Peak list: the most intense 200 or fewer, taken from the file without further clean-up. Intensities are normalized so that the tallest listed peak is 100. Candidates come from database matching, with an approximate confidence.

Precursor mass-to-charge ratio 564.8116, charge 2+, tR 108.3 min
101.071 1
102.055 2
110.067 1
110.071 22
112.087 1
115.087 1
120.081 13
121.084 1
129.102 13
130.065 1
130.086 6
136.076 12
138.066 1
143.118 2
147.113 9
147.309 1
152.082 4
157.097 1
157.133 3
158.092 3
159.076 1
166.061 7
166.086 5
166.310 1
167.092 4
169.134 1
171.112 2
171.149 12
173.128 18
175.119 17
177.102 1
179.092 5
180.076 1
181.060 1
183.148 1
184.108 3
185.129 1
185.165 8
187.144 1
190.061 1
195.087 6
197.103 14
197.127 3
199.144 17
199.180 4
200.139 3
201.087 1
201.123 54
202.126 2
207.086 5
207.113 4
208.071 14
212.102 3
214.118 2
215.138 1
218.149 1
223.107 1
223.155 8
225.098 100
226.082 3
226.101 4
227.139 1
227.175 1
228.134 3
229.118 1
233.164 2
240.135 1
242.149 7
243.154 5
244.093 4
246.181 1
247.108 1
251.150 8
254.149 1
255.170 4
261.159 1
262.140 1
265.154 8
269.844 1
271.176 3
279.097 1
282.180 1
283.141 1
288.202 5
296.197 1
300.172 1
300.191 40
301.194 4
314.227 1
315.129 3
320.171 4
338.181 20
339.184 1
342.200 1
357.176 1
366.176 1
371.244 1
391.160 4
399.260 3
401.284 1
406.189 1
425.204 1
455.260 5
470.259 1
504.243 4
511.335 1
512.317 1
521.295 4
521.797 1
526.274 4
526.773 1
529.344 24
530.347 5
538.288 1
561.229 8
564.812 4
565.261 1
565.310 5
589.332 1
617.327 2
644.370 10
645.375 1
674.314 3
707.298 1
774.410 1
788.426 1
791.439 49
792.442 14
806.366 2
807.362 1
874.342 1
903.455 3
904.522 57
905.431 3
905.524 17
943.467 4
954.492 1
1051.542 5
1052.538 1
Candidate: SHIFDQLLR
Confidence: confident
Close rivals: none
PTMs: none
Mass error: -0.1 ppm
Share of listed intensity explained: 54%
Backbone bonds with an ion: 8 of 8
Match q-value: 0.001
Residues the ladder does not order: none
Labelled peaks:
- immonium Q, 101.07
- immonium H, 110.07
- immonium R-17, 112.09
- immonium F, 120.08
- immonium F M+1, 121.08
- y(1)-17, 158.09
- y(1), 175.12
- a(2), 197.10
- int(LL-28), 199.18
- b(2)-18, 207.09
- int(HI-28), 223.16
- b(2), 225.10
- b(2) M+1, 226.10
- int(LL), 227.18
- int(IF-28), 233.16
- int(QL), 242.15
- int(DQ), 244.09
- int(HI), 251.15
- int(IF), 261.16
- y(2)-17, 271.18
- y(2), 288.20
- b(3)-18, 320.17
- b(3), 338.18
- b(3) M+1, 339.18
- int(DQL), 357.18
- int(FDQ), 391.16
- y(3), 401.28
- int(DQLL), 470.26
- int(IFDQ), 504.24
- y(4)-18, 511.34
- y(4)-17, 512.32
- y(8)^2, 521.30
- y(8)^2 M+1, 521.80
- y(4), 529.34
- y(4) M+1, 530.35
- prec^2, 564.81
- prec^2 M+1, 565.31
- y(5), 644.37
- y(5) M+1, 645.38
- y(6)-17, 774.41
- y(6), 791.44
- y(6) M+1, 792.44
- y(7), 904.52
- y(7) M+1, 905.52

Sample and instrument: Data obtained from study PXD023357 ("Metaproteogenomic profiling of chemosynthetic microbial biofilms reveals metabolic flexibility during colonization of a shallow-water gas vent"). Conditions of this sample: organism: microbial mat metagenome (Epsilon- and Gammaproteobacteria); material: filamentous microbial biofilm; setting: shallow-water marine gas vent, about 3 m depth; extract: total protein, Laemmli buffer and urea, in-gel trypsin digest; method: label-free nanoLC-MS/MS, C18, Q Exactive HF, data-dependent acquisition. Proteolytic enzyme: trypsin.